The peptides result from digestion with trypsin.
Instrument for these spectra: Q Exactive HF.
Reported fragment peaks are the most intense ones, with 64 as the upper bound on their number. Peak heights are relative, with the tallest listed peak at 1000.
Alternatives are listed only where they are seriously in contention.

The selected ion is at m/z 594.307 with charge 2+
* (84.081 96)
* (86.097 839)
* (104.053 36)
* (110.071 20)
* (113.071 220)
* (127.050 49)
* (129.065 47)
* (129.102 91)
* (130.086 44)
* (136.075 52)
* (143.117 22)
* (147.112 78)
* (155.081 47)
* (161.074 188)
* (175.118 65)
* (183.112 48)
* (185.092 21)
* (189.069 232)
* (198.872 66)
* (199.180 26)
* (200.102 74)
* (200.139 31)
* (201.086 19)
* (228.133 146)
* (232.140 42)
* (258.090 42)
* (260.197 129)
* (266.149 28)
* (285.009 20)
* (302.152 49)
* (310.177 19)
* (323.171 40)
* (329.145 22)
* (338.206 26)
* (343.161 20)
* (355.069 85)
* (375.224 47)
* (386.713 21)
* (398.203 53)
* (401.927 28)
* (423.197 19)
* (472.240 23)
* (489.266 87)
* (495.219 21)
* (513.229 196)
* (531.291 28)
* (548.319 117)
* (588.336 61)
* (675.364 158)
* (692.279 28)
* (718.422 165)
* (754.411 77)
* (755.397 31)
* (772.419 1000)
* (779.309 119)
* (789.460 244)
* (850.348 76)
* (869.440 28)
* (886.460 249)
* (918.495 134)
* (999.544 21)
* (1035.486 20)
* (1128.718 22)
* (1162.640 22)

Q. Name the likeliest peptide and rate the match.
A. GMLNPSVNDLK 0.99

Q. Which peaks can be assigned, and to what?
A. y1 147.112 | y2 260.197 | y3 375.224 | y4 489.266 | y5 588.336 | y6 675.364 | y7 772.419 | y7(2+) 386.713 | y8 886.460 | y9 999.544 | b2 189.069 | b3 302.152 | y1-H2O 129.102 | y1-NH3 130.086 | y4-NH3 472.240 | y7-H2O 754.411 | y7-NH3 755.397 | y8-NH3 869.440 | a2 161.074 | int(PS) 185.092 | int(LN-CO) 200.139 | int(LN) 228.133 | int(VND) 329.145 | int(NDL) 343.161 | int(NPSV) 398.203 | int(PSVND) 513.229 | immonium K-NH3 84.081 | immonium L/I 86.097 | immonium M 104.053
Apparently also in the isolation window: AGAAEAGLPLYR, charge 2, m/z 594.82; its peaks: b2 129.065 | y1 175.118 | b3 200.102 | y4 548.319 | y6 718.422 | y7 789.460